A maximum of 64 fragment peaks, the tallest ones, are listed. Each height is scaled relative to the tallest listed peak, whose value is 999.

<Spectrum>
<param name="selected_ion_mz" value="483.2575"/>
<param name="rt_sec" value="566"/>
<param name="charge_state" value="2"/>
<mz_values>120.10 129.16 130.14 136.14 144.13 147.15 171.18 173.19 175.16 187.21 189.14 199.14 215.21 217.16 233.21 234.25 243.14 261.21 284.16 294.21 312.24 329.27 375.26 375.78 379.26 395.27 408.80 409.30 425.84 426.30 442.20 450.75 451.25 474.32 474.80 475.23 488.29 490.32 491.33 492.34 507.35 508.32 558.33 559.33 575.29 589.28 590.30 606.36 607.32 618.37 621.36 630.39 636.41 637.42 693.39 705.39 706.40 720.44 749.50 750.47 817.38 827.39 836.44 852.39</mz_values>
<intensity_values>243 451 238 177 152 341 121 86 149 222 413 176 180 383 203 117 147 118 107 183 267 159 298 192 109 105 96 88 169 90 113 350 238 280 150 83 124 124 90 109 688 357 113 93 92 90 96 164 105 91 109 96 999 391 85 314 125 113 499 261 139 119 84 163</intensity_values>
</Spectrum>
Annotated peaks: [(120.10, "F immonium"), (129.16, "y1-H2O"), (147.15, "y1"), (189.14, "a2"), (199.14, "b2-H2O"), (217.16, "b2"), (312.24, "b3-H2O"), (375.26, "y6++"), (425.84, "y7++"), (474.32, "precursor-H2O++"), (490.32, "y4-NH3"), (507.35, "y4"), (618.37, "y5-H2O"), (636.41, "y5"), (637.42, "y5 isotope"), (749.50, "y6"), (750.47, "y6 isotope")]
Peptide call: DTLEGFRK
Confidence in the match: 0.99
Modified residues: none
Precursor error: +2.7 ppm
Explained intensity: 47%
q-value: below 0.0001
Organism: Nitrosopumilus maritimus
Precursor neutral mass: 964.500 Da
Residues the ladder does not order: G5-R7

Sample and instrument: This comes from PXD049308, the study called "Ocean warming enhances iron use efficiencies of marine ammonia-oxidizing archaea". Sample source (organism): Nitrosopumilus maritimus SCM1. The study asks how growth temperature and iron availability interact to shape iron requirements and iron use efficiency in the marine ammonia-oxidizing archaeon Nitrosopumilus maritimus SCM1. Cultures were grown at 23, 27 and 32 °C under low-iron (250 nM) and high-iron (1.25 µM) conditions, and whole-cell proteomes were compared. Recorded for this sample: strain: SCM1; material: whole cells; medium: trace metal clean medium with 1 mM ammonia. Cleavage enzyme: trypsin. Data acquired on Orbitrap Fusion. Fragments were measured at unit resolution, so match them within 0.5 m/z.